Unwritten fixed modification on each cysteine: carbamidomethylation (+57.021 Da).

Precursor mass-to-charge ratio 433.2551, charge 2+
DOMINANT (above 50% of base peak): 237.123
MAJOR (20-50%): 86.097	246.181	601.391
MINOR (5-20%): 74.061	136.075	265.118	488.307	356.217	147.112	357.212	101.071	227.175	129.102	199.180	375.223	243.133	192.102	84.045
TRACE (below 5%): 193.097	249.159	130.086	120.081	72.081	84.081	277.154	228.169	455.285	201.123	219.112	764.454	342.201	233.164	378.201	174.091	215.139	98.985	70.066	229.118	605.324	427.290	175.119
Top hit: TYIIEVK
Reliability: very high, 99%
Precursor error: -0.0 ppm | Explained intensity: 91% | Cleavages seen: 6 of 6 | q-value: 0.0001 | Protein match: Transcription termination/antitermination protein NusA (nusA, A3DE47) | Taxon: Acetivibrio thermocellus | Observed mass: 864.496 Da
Annotation: y1 at 147.112, y2 at 246.181, y3 at 375.223, y4 at 488.307, y5 at 601.391, y6 at 764.454, b2 at 265.118, b3 at 378.201, y1-H2O at 129.102, y1-NH3 at 130.086, y2-H2O at 228.169, y3-H2O at 357.212, a1 at 74.061, a2 at 237.123, int. II-CO at 199.180, int. EV-CO at 201.123, int. IE-CO at 215.139, int. II at 227.175, int. EV at 229.118, int. IE at 243.133, int. YI-CO at 249.159, int. YI at 277.154, int. IEV at 342.201, int. IIE at 356.217, int. IIEV at 455.285, immonium V at 72.081, immonium E-H2O at 84.045, immonium K-NH3 at 84.081, immonium L/I at 86.097, immonium Y at 136.075

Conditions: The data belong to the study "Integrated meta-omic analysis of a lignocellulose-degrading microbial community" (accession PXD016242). Conditions of this sample: organism: SEM1b microbial consortium (Ruminiclostridium thermocellum, Coprothermobacter proteolyticus, Methanothermobacter thermautotrophicus and others); material: cells from culture; medium: spruce cellulose medium; time: 18 h. The proteins were cleaved with trypsin. How were the spectra acquired? On Q Exactive, using HCD.